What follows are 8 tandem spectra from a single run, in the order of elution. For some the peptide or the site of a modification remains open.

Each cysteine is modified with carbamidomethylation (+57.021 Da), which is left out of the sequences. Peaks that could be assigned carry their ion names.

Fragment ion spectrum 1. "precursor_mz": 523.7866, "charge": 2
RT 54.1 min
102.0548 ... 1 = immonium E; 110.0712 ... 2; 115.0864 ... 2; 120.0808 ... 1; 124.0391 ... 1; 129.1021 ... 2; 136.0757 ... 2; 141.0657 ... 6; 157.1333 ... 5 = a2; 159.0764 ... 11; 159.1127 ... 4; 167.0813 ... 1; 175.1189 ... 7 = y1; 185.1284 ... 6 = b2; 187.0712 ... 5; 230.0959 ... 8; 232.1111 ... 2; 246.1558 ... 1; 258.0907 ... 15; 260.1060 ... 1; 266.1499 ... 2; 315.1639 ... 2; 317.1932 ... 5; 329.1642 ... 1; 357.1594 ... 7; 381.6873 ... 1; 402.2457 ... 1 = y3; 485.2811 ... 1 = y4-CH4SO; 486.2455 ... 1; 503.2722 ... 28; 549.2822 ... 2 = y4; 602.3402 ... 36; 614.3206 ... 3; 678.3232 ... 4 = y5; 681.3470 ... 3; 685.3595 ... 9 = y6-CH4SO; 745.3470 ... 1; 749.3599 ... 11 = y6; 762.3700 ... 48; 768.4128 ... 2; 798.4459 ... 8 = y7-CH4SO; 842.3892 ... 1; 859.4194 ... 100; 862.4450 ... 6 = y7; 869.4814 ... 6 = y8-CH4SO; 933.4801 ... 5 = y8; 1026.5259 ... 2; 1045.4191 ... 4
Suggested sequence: IAIAEM(+15.99)INR
Confidence: 0.90
Not ruled out: none
Mods: oxidation on M6
Molecular formula: C44H79N13O14S
Calculated mass: 1045.5590 Da
Precursor error: -0.4 ppm
Share of listed intensity explained: 19%
Residues whose order the peaks leave open: I7-N8

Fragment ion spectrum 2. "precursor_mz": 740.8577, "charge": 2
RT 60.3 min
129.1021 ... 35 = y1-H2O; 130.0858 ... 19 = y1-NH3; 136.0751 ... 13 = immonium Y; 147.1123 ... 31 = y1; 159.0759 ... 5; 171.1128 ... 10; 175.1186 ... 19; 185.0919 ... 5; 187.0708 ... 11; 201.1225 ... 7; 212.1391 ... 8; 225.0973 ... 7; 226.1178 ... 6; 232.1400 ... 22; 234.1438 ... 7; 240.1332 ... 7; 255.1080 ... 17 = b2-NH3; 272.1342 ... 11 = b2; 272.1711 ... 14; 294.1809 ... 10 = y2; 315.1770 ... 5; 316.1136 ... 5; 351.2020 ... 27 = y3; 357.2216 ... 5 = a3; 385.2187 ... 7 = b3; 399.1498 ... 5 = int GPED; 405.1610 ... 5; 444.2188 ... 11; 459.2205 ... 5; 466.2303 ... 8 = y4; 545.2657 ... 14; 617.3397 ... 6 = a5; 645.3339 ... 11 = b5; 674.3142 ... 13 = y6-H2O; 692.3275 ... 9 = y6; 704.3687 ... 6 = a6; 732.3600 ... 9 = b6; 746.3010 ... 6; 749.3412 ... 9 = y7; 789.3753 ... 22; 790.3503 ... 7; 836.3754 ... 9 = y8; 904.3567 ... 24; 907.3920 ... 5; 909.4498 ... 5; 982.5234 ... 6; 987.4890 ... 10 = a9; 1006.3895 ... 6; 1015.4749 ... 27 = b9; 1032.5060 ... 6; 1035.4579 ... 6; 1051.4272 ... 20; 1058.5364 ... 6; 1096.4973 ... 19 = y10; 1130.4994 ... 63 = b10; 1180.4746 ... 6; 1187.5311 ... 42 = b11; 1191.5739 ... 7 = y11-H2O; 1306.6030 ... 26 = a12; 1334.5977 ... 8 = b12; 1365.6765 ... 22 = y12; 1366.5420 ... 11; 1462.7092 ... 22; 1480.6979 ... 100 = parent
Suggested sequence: DRLPYSGPEDGFK
Confidence: 0.99
Not ruled out: none
Mods: none
Molecular formula: C66H97N17O22
Calculated mass: 1479.6994 Da
Precursor error: +1.0 ppm
Share of listed intensity explained: 64%
Residues whose order the peaks leave open: P4-Y5, P8-E9

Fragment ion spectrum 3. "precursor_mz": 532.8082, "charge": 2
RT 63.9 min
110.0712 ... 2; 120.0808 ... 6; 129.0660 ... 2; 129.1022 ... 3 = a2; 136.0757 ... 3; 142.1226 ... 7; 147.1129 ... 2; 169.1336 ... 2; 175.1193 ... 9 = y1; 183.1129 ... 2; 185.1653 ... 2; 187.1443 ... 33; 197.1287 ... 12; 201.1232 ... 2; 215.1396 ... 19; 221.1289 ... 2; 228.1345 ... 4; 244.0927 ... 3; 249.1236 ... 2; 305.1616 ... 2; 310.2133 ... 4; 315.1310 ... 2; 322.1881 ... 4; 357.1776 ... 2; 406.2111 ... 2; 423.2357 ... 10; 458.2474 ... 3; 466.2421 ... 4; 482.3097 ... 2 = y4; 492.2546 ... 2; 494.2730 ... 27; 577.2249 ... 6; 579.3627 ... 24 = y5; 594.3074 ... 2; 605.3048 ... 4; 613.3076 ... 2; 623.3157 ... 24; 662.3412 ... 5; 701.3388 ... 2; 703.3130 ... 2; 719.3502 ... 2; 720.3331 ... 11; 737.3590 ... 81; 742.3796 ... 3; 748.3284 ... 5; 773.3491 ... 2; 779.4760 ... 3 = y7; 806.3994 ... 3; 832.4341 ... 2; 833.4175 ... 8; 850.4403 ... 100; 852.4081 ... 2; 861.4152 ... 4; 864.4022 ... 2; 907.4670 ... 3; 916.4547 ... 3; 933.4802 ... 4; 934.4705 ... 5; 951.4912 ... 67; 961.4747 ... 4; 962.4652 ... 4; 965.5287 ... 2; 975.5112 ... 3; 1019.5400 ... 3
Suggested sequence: VGESLPPPLR
Confidence: 0.90
Not ruled out: none
Mods: none
Molecular formula: C48H81N13O14
Calculated mass: 1063.6026 Da
Precursor error: -0.7 ppm
Share of listed intensity explained: 7%
Residues whose order the peaks leave open: V1-E3, S4-L5, P7-L9

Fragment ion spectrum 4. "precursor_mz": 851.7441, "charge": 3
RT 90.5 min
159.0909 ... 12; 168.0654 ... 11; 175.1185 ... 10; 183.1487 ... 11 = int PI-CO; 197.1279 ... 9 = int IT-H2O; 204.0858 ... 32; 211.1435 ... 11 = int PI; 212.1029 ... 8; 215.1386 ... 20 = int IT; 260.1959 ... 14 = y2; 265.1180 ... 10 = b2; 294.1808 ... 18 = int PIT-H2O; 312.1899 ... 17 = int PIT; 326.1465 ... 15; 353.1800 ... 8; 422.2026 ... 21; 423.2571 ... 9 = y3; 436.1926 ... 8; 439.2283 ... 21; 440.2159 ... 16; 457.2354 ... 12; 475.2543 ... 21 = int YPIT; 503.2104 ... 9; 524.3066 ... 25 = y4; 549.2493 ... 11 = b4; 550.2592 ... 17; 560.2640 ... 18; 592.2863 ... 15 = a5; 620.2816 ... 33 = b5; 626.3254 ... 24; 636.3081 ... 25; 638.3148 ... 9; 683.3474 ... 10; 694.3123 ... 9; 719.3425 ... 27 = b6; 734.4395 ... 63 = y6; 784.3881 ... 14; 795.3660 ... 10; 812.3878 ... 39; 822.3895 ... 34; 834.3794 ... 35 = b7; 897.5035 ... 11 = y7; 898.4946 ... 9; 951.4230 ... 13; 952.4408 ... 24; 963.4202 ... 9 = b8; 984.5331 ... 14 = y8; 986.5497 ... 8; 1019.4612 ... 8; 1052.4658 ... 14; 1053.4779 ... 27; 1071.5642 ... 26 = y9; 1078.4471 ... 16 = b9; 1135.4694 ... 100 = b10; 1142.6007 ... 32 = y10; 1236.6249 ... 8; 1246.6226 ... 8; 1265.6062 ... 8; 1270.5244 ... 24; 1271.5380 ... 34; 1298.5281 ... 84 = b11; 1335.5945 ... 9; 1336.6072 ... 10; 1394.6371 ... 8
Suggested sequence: YTFHAVDEDGYIASSYPITYIK
Confidence: 0.99
Not ruled out: none
Mods: none
Molecular formula: C120H169N25O37
Calculated mass: 2552.2111 Da
Precursor error: -0.3 ppm
Share of listed intensity explained: 51%
Residues whose order the peaks leave open: Y1-T2, F3-H4, P17-I18, I21-K22

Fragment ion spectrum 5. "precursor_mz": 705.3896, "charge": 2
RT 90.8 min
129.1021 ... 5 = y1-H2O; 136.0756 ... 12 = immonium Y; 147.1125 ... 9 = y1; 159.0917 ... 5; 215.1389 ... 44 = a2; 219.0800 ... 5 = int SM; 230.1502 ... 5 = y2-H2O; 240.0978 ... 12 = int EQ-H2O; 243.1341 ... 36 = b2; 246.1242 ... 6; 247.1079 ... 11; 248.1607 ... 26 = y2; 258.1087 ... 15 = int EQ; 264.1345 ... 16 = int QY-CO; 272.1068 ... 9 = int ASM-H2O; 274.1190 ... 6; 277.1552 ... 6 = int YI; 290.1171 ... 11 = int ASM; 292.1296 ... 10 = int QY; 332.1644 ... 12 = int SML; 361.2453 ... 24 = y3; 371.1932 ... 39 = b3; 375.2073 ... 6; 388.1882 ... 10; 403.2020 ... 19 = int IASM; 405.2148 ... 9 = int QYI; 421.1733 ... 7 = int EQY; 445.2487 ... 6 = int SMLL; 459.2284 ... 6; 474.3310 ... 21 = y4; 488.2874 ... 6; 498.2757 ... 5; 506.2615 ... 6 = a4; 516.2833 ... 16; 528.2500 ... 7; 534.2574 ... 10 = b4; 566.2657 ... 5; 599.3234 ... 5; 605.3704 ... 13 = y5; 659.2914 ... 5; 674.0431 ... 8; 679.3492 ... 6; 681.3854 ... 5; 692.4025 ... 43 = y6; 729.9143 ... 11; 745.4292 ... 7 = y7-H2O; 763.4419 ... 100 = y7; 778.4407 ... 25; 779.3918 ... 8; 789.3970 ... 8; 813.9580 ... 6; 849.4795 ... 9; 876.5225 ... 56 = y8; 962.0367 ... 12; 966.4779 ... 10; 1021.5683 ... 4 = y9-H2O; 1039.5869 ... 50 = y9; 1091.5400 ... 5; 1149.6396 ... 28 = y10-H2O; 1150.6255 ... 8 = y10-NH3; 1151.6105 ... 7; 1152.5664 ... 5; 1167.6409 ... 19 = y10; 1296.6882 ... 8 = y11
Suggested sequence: IEQYIASMLLTK
Confidence: 0.99
Not ruled out: none
Mods: none
Molecular formula: C64H108N14O19S
Calculated mass: 1408.7636 Da
Precursor error: +0.8 ppm
Share of listed intensity explained: 76%
Residues whose order the peaks leave open: none

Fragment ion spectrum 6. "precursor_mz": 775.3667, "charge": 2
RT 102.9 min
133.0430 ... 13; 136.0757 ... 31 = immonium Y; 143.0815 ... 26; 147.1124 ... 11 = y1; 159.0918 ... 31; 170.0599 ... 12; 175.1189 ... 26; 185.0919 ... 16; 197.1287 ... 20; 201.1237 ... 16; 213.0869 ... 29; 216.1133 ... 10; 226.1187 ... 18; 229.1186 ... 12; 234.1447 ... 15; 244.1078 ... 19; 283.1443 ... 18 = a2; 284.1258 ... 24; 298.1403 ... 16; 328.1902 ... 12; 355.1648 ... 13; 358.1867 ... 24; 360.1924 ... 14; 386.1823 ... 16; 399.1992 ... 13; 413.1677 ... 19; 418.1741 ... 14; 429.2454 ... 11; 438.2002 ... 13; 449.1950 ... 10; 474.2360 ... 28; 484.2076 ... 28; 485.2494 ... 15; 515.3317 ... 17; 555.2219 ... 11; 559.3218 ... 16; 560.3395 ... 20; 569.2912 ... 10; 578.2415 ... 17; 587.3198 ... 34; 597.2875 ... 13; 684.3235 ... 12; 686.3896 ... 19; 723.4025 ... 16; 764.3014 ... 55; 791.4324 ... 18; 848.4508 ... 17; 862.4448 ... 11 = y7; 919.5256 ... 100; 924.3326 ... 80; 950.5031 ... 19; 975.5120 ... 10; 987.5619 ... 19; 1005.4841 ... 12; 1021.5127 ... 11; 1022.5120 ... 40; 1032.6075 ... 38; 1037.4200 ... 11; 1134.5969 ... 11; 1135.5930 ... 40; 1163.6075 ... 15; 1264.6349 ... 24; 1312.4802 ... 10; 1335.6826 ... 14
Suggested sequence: YFTFEIQIMDDK
Confidence: 0.60
Not ruled out: none
Likely co-fragmented peptide: ISPDGVDIVLDCLCGEECNR, charge 3, m/z 774.35; its peaks: 175.1189 y1; 201.1237 b2; 449.1950 y3; 569.2912 b6; 684.3235 b7; 764.3014 y6; 924.3326 y7; 1037.4200 y8; 1312.4802 y10

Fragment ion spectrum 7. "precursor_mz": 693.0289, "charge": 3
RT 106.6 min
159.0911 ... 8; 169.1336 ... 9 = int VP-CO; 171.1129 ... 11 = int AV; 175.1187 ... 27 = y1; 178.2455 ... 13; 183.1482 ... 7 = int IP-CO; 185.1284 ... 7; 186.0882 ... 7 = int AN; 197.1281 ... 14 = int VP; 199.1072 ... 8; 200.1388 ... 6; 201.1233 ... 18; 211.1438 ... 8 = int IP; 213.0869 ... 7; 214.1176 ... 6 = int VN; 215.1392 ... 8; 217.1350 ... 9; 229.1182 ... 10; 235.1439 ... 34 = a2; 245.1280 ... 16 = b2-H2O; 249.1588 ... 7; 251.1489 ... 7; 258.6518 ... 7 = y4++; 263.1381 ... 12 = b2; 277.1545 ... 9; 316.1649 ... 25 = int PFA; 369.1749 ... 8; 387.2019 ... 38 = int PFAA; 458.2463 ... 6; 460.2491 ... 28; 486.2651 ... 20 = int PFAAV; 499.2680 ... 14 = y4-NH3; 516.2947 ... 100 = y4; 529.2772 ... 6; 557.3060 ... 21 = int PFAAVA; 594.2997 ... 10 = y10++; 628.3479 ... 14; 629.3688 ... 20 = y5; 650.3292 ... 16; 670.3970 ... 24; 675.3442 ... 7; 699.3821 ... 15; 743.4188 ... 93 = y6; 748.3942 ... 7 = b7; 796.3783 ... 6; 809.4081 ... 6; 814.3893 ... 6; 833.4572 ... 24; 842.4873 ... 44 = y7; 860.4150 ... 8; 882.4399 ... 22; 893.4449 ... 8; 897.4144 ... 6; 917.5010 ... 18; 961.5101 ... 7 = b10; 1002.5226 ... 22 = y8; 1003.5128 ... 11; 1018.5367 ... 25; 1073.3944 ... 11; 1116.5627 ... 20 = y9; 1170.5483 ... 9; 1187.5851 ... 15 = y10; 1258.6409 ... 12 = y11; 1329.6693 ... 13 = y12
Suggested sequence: YVPFAAVAAANCVNIPLMR
Confidence: 0.99
Not ruled out: none
Mods: only the fixed ones
Molecular formula: C94H149N25O24S2
Calculated mass: 2076.0649 Da
Precursor error: -0.0 ppm
Share of listed intensity explained: 61%
Residues whose order the peaks leave open: Y1-V2, P3-V7, P16-M18

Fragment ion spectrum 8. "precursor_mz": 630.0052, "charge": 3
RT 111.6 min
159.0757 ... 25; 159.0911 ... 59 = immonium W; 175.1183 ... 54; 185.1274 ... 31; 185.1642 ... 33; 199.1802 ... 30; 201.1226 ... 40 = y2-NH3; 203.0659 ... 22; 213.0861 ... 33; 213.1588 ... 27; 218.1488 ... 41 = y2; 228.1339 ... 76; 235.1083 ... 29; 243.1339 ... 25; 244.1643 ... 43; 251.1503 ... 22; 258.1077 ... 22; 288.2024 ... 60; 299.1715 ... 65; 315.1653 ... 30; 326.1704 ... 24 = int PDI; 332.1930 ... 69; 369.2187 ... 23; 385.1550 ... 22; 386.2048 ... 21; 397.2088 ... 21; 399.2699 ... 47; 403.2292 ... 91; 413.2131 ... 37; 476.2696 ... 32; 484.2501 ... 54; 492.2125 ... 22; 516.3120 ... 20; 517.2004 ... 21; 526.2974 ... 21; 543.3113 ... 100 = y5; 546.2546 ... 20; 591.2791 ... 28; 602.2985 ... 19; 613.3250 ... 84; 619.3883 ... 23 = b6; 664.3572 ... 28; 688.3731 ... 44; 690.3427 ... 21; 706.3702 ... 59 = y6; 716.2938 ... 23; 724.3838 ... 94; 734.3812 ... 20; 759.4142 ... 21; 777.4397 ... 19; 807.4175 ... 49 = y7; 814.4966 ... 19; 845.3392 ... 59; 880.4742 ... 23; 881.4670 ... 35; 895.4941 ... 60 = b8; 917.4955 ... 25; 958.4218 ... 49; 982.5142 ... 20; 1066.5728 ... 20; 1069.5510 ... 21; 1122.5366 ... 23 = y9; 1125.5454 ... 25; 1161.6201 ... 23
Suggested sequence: GVLVHLFEWTYPDIAK
Confidence: 0.90
Not ruled out: none
Mods: none
Molecular formula: C92H134N20O23
Calculated mass: 1886.9931 Da
Precursor error: +0.4 ppm
Share of listed intensity explained: 20%
Residues whose order the peaks leave open: G1-L6, P12-I14, A15-K16

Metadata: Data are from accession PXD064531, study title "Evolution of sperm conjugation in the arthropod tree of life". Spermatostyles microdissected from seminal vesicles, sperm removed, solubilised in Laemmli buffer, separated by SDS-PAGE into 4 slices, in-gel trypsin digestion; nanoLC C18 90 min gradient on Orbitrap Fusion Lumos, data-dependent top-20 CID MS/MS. Sample details: organism: Cuerna striata; material: spermatostyles (pooled from several males); extract: SDS-PAGE gel slice, in-gel tryptic digest; fraction: gel slice 2. Protease for the digest: trypsin. Run on Orbitrap Fusion Lumos.